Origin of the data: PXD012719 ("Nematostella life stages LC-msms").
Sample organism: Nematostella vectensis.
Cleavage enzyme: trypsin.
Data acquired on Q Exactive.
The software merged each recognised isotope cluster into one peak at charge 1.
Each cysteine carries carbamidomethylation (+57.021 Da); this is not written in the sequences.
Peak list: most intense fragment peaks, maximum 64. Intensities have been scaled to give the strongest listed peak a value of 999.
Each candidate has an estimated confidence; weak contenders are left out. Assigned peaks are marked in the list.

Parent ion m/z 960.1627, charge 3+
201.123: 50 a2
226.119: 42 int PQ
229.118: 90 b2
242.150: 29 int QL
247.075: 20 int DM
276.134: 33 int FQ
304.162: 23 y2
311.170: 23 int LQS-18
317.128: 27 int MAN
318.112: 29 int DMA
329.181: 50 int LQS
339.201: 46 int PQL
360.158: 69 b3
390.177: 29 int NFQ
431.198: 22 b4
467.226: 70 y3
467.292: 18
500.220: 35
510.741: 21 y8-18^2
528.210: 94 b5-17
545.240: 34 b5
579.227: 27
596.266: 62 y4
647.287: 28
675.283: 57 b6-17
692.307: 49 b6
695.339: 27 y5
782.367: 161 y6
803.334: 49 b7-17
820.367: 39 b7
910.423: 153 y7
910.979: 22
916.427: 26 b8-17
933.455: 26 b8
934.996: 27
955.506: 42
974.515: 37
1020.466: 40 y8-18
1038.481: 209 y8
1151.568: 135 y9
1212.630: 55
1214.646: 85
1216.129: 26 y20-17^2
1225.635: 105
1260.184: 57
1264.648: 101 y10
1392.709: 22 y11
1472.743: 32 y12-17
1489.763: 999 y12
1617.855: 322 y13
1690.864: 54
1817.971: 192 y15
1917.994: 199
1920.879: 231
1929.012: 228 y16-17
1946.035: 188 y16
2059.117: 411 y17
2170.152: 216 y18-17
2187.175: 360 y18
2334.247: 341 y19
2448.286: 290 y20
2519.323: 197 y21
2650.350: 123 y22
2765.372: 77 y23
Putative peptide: LDMANFQLQSLKPQLLQQSVEYER [99%]
Precursor error: -1.1 ppm
Backbone bonds with an ion: 21 of 23
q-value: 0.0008
Source protein: T-complex protein 11-like protein 1 (NEMVEDRAFT_v1g241427, A7RXT1)
Residues: 174-197
Taxon: Nematostella vectensis
Precursor neutral mass: 2877.466 Da
Order taken from the database: S10-L11, E23-R24